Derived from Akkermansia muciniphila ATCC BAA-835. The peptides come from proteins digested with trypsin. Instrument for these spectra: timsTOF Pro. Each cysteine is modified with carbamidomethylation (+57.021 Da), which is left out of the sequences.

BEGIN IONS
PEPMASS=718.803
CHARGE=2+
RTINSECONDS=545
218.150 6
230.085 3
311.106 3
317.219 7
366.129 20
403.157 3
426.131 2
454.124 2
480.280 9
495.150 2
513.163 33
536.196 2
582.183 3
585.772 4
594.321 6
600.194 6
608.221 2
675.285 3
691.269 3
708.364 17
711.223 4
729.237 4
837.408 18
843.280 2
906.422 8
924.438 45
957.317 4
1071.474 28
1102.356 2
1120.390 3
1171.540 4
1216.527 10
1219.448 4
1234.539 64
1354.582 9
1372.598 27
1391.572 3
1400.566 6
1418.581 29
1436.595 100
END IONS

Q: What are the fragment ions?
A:
* 1436.60 = precursor
* 1234.54 = y_10
* 924.44 = y_8
* 513.16 = b_4
* 1071.47 = y_9
* 366.13 = b_3
* 837.41 = y_7
* 708.36 = y_6
* 1216.53 = y_10-H2O
* 480.28 = y_4
* 906.42 = y_8-H2O
* 317.22 = y_3
* 594.32 = y_5
* 218.15 = y_2
* 600.19 = b_5
* 957.32 = b_8
* 729.24 = b_6
* 711.22 = b_6-H2O
* 1219.45 = b_10
* 582.18 = b_5-H2O
* 675.29 = y_11 2+
* 1120.39 = b_9
* 311.11 = internal YM[+15.9949]
* 495.15 = b_4-H2O
* 843.28 = b_7
* 426.13 = internal DYM[+15.9949]
* 536.20 = b_5-CH4SO

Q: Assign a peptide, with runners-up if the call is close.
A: SDYM[+15.9949]SENNYVAK
ID confidence: very strong

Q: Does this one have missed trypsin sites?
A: None present.